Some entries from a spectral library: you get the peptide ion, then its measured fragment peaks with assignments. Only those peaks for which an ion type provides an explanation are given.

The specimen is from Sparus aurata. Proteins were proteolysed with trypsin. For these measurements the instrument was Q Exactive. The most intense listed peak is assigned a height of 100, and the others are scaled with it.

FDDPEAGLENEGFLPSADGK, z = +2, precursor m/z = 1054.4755
204.1338;7 y_2
227.1026;16 internal-PE
298.1401;13 internal-PEA
319.1610;9 y_3
371.1561;14 internal-PSAD
378.1299;9 b_3
477.2299;8 y_5
556.2745;11 y_6-H2O
574.2825;100 y_6
687.3664;24 y_7
845.3701;9 b_8
891.4538;20 y_9
1134.5360;11 y_11
1433.6780;16 y_14
1504.7417;7 y_15
Reliability: 99%

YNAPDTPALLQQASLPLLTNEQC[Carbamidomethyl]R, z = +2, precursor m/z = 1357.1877
278.1131;7 b_2
314.1352;11 internal-PDT
349.1509;7 b_3
662.2748;7 b_6
706.2915;11 y_5
807.3411;20 y_6
920.4253;12 y_7
1130.5627;100 y_9
1243.6436;19 y_10
1330.6785;22 y_11
1401.7108;16 y_12
1529.7649;19 y_13
1640.8091;11 y_14-NH3
1657.8319;23 y_14
1770.9152;19 y_15
1884.0088;7 y_16
1884.9971;11 y_16 iso1
1955.0302;10 y_17
2052.0891;21 y_18
Reliability: 99%

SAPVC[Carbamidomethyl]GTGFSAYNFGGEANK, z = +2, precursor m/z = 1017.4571
169.1329;100 internal-PV-CO
197.1280;41 internal-PV
256.1286;63 b_3
332.1922;39 y_3
357.1582;73 internal-PVC[Carbamidomethyl]
515.2302;28 b_5
518.2576;36 y_5
575.2762;50 y_6
722.3444;27 y_7
836.3868;57 y_8
1070.4849;50 y_10
1157.5181;74 y_11
1361.6128;71 y_13
1519.6816;55 y_15
1679.6980;61 y_16
Reliability: 99%

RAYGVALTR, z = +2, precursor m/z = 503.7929
72.0814;19 V immonium
74.0607;7 T immonium
86.0969;100 L/I immonium
112.0871;17 R-NH3 immonium
136.0756;14 Y immonium
157.1082;15 y_1-H2O
158.0920;16 y_1-NH3
171.1123;9 internal-VA
175.1187;71 y_1
211.1180;10 b_2-NH3
259.1398;17 y_2-NH3
276.1657;12 y_2
460.2864;8 y_4
494.7860;8 precursor-H2O++
495.2796;87 precursor-NH3++
530.2747;5 b_5-NH3
547.2975;11 b_5
590.3373;6 a_6
601.3069;7 b_6-NH3
616.3736;8 y_6
618.3346;32 b_6
703.4247;6 a_7
731.4179;14 b_7
779.4398;13 y_7
804.4688;7 a_8
832.4651;10 b_8
850.4742;11 y_8
Reliability: 99%